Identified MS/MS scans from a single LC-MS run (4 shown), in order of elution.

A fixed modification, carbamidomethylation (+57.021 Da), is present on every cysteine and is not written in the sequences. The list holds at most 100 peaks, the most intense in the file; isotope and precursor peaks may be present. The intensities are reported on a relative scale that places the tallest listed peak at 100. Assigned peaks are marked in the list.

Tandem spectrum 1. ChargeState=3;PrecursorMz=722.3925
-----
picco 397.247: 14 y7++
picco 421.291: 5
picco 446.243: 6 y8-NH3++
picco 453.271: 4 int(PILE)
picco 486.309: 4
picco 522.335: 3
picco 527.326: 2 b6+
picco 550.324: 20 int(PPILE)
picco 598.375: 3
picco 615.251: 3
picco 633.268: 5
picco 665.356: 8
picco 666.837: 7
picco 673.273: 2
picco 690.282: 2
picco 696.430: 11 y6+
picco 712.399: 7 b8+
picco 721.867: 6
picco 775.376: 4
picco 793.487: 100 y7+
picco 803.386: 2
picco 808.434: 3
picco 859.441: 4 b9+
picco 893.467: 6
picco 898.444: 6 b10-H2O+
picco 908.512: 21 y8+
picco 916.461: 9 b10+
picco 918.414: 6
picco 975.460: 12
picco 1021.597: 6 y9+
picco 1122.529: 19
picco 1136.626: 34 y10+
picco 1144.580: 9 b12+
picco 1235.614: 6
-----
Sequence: IIAGTAANM(ox)GIDIDPPILEPK
Estimated probability: 90%
Molecular formula: C96H161N23O31S
Precursor mass error: +4.9 ppm
Share of listed intensity explained: 70%
Residues the ladder does not order: I1-A6, A7-N8, P16-K21

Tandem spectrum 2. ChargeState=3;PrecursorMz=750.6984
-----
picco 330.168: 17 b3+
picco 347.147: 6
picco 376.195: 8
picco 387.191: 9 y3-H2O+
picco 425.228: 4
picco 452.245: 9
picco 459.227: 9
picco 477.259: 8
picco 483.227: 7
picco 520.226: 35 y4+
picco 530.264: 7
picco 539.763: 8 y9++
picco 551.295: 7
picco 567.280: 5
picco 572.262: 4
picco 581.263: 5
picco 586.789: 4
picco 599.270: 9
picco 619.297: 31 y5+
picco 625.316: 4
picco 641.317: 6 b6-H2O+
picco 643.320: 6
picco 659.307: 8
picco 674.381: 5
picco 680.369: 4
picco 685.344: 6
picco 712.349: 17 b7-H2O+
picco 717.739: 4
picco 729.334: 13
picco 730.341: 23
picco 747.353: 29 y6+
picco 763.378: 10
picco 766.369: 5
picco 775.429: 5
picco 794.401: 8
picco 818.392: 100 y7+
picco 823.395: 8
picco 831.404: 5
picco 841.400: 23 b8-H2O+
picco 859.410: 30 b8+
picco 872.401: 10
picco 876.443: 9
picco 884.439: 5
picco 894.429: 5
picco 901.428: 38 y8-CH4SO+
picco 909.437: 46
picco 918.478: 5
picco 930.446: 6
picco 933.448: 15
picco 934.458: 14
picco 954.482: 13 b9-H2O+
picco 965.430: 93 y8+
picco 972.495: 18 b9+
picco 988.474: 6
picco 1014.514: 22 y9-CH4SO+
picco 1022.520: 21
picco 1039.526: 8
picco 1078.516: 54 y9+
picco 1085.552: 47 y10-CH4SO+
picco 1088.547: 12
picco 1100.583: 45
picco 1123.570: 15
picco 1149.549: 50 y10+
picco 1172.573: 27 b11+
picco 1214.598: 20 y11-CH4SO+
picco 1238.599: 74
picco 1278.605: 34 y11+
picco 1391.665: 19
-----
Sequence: LESLSEAELEALM(ox)AQVDEEK
Estimated probability: 99%
Molecular formula: C94H156N22O39S
Precursor mass error: +5.0 ppm
Share of listed intensity explained: 58%
Residues the ladder does not order: L1-S3, L4-E8, D17-K20
Probably co-isolated: LFDTIDNLDYAAK (2+), giving y5+ 567.28 | y6+ 680.37 | y8+ 909.44 | y9+ 1022.52 | y10+ 1123.57 | y11+ 1238.60

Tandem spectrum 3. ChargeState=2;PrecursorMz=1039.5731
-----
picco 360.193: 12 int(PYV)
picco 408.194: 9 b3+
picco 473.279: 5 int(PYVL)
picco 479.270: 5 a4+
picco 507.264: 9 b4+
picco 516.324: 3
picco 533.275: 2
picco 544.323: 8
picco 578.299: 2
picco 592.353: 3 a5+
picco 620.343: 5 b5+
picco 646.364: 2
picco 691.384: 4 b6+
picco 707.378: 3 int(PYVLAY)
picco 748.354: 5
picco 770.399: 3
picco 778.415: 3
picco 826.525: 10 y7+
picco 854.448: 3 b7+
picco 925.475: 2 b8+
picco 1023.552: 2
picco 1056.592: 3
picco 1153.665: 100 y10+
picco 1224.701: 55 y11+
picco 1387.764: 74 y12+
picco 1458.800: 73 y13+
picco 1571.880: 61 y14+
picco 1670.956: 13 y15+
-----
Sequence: FPYVLAYAPTEPILVQTR
Estimated probability: 90%
Molecular formula: C100H152N22O26
Precursor mass error: +3.3 ppm
Share of listed intensity explained: 93%
Residues the ladder does not order: F1-Y3, P9-E11, P12-R18

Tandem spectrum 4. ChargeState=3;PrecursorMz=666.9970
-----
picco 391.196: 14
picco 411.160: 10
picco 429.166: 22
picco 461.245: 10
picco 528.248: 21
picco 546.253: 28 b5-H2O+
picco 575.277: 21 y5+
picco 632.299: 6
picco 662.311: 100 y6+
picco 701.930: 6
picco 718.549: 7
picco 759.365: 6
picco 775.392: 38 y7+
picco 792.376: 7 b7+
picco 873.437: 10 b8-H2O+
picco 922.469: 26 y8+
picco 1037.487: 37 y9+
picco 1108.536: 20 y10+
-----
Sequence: EFTSVIDVADFLSNGQEK
Estimated probability: 90%
Molecular formula: C88H135N21O32
Precursor mass error: +5.5 ppm
Share of listed intensity explained: 73%
Residues the ladder does not order: E1-D7, N14-K18

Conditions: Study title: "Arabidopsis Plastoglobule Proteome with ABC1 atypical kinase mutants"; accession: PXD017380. The analysed material came from Arabidopsis thaliana. Thylakoids pelleted from leaf homogenate; plastoglobules released by sonication and floated on sucrose, lyophilized; SDS-PAGE, lanes cut into 7 or 9 slices, in-gel trypsin digestion; label-free nano-LC-MS/MS on Q Exactive. Proteolysis: trypsin. Instrument of acquisition: Q Exactive.